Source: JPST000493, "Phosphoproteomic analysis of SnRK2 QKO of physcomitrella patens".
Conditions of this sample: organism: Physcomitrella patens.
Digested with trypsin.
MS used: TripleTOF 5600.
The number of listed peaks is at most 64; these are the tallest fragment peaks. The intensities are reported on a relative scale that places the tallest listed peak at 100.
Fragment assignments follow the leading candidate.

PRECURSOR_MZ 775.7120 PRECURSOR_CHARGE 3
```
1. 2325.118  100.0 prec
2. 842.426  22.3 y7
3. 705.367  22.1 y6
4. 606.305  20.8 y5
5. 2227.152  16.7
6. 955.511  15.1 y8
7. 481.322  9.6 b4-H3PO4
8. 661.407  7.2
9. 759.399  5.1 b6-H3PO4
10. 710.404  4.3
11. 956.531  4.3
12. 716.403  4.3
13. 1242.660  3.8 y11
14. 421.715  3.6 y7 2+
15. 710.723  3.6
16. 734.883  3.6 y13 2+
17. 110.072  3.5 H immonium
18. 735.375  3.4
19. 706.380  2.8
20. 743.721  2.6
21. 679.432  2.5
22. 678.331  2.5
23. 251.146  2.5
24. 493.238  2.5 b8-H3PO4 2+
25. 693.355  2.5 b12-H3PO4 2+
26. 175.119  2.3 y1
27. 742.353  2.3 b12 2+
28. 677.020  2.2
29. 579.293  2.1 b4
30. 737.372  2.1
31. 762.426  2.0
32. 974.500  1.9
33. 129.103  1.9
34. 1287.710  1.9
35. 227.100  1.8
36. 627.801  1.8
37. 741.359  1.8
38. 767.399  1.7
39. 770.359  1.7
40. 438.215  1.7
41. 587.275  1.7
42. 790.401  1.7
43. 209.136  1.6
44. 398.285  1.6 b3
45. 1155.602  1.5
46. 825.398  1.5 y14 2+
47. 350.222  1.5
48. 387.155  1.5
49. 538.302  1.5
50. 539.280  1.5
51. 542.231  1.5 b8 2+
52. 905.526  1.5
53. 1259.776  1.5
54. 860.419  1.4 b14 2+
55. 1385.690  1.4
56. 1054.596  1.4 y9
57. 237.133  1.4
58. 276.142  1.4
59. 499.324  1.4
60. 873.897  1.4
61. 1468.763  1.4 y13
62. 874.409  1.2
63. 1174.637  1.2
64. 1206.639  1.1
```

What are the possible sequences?
KLRT[+79.9663]PT[+79.9663]PESTVLHVGC[+57.0215]LTR [near certain]